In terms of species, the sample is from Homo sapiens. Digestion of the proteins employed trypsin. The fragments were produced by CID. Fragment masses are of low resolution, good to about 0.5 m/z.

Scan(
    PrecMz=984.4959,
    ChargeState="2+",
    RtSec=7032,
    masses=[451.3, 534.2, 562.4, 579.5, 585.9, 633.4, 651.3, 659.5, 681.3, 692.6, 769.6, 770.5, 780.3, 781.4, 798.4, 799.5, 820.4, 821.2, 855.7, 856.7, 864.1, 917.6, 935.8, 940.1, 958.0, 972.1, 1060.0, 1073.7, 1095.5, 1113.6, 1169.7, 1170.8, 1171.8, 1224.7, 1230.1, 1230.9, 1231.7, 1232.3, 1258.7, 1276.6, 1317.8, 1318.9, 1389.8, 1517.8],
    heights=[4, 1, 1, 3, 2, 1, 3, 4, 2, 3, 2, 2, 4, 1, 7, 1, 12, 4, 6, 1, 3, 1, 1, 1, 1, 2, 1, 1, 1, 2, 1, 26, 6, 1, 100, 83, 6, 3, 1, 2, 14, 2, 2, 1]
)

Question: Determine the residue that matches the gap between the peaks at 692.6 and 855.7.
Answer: The distance between the peaks is 163.1, which fits the residue mass of tyrosine (Y), 163.1.

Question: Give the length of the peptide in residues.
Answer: 14 amino acid residues.

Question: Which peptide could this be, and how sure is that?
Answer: DDVTGYFPSMYLQK[TMTpro] [99%]

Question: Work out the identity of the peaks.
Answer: 451.3 is y1 | 579.5 is y2 | 692.6 is y3 | 855.7 is y4 | 1073.7 is y6 | 1170.8 is y7 | 1317.8 is y8 | 659.5 is y8++ | 769.6 is y10++ | 820.4 is y11++ | 651.3 is b6 | 798.4 is b7 | 1113.6 is b10 | 1276.6 is b11 | 633.4 is b6-H2O | 780.3 is b7-H2O | 781.4 is b7-H2O iso1 | 799.5 is b7 iso1 | 856.7 is y4 iso1 | 1171.8 is y7 iso1 | 1318.9 is y8 iso1

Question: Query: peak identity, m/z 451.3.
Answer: m/z: 451.3 | Ion: y1 | Description: the last residue (K), charge 1+

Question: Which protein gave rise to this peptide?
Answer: Putative neutrophil cytosol factor 1B (NCF1B, A6NI72), residues 270 to 283 (not unique: other genes encoding it, 2).

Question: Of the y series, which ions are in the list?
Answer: y1, y2, y3, y4, y6, y7, y8, y10 and y11.